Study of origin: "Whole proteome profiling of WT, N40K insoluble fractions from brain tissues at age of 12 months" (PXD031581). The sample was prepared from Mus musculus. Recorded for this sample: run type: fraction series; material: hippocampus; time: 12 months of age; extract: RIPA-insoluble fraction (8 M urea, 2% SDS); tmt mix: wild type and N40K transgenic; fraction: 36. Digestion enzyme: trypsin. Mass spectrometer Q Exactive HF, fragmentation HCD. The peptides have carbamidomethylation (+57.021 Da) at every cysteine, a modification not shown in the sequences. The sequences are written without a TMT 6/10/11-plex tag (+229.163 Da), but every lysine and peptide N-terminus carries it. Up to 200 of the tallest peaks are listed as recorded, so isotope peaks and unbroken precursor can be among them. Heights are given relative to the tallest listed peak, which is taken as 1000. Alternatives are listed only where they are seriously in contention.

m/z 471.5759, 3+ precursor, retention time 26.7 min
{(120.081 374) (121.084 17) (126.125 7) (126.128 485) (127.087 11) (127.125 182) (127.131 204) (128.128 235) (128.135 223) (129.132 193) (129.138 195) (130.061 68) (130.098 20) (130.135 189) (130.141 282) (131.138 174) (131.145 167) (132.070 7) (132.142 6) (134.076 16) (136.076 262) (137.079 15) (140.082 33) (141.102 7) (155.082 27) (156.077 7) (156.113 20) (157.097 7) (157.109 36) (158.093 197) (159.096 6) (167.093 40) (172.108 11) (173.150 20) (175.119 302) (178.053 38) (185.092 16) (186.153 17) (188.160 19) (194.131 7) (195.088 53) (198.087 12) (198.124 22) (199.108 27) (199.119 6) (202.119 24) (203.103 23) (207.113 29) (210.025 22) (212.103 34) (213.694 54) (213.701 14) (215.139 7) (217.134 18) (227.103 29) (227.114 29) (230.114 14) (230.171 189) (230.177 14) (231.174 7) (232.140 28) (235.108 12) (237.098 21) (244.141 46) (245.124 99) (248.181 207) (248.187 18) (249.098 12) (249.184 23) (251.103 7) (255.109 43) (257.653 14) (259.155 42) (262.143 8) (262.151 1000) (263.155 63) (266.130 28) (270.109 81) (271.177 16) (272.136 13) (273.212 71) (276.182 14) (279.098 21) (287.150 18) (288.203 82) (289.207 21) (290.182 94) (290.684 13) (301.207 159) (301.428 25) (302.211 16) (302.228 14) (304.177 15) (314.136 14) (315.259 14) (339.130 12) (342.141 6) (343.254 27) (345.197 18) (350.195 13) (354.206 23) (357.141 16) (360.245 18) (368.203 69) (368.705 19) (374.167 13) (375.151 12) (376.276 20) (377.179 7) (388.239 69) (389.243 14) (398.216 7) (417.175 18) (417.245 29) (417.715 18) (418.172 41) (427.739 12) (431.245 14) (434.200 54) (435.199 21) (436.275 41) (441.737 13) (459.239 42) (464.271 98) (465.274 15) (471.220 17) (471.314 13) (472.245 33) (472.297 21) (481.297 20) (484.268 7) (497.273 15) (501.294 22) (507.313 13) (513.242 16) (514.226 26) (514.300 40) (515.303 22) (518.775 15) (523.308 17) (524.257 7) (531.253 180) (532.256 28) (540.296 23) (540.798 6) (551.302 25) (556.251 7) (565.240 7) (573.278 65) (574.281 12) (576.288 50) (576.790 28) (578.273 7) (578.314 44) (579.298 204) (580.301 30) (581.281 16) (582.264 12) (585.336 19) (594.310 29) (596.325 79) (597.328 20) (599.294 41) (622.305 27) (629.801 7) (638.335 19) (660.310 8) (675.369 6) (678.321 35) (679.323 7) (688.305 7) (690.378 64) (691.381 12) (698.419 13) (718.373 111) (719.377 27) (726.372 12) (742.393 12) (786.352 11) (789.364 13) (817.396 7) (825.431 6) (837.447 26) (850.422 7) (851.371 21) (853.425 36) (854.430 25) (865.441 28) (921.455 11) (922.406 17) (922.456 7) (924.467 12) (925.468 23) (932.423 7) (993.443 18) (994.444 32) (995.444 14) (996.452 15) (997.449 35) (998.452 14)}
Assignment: AYDRFPGDSR
Estimated confidence: confident, 99%
Monoisotopic mass: 1411.7047 Da | Explained intensity: 69% | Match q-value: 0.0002 | Source protein: Neuroligin-2 (Nlgn2, Q69ZK9) | Residues: 662-671 | Protein's organism: Mus musculus | Observed mass: 1411.706 Da | Residues whose order the peaks leave open: none
Assignments: 120.081 = imm(F) | 121.084 = imm(F) isotope | 126.125 = reporter | 126.128 = reporter | 127.087 = internal PG-CO | 127.125 = reporter | 127.131 = reporter | 128.128 = reporter | 128.135 = reporter | 129.132 = reporter | 129.138 = reporter | 130.135 = reporter | 130.141 = reporter | 131.138 = reporter | 131.145 = reporter | 132.142 = reporter isotope | 136.076 = imm(Y) | 137.079 = imm(Y) isotope | 155.082 = internal PG | 157.109 = y1-H2O | 158.093 = y1-NH3 | 159.096 = y1-NH3 isotope | 175.119 = y1 | 230.171 = tag ion | 231.174 = tag ion isotope | 244.141 = y2-H2O | 245.124 = y2-NH3 | 251.103 = internal YD-CO | 262.151 = y2 | 263.155 = y2 isotope | 266.130 = y5++ | 270.109 = internal PGD | 272.136 = internal DR | 273.212 = a1 | 276.182 = internal RF-CO | 279.098 = internal YD | 301.207 = b1 | 302.211 = b1 isotope | 304.177 = internal RF | 357.141 = internal PGDS | 368.203 = b4++ | 368.705 = b4++ isotope | 377.179 = y3 | 417.175 = y4-NH3 | 417.715 = y7++ | 434.200 = y4 | 435.199 = internal YDR | 436.275 = a2 | 441.737 = b5++ | 464.271 = b2 | 465.274 = b2 isotope | 513.242 = y5-H2O | 514.226 = y5-NH3 | 518.775 = b7++ | 531.253 = y5 | 532.256 = y5 isotope | 551.302 = a3 | 576.288 = b8++ | 576.790 = b8++ isotope | 579.298 = b3 | 580.301 = b3 isotope | 582.264 = internal YDRF | 660.310 = y6-H2O | 678.321 = y6 | 679.323 = y6 isotope | 718.373 = b4-NH3 | 719.377 = b4-NH3 isotope | 817.396 = y7-NH3 | 865.441 = b5-NH3 | 932.423 = y8-NH3